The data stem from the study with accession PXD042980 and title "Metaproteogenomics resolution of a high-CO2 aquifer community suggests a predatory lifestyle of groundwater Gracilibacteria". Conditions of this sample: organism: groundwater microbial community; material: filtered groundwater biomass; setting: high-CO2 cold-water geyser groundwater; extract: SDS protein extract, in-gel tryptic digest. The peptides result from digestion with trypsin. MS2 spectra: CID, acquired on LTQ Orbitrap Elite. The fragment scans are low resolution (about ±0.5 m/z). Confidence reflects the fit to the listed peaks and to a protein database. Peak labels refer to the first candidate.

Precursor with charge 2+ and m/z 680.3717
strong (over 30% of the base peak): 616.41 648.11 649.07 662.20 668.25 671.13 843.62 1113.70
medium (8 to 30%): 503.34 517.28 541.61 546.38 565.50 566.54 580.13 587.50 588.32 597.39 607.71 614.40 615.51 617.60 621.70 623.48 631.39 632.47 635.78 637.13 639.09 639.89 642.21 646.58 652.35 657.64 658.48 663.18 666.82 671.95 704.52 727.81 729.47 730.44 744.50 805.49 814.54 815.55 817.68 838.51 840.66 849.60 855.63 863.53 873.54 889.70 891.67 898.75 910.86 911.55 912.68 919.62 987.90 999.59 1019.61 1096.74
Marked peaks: [(671.13, "prec-H2O++"), (843.62, "y8"), (1113.70, "y11"), (616.41, "y6"), (631.39, "b6"), (999.59, "y10"), (911.55, "b9-NH3"), (729.47, "y7"), (517.28, "b5"), (744.50, "b7"), (503.34, "y5"), (617.60, "y6 isotope")]
Best candidate: M[+15.9949]VNGVNILAN[+0.9840]AVK
Certainty: fairly confident
Mods: oxidation on M1 and deamidation on N10 | Formula: C58H102N16O19S | Monoisotopic mass: 1358.7228 Da | Mass error: +4.5 ppm | Intensity explained: 27% | Bond coverage: 6 of 12 | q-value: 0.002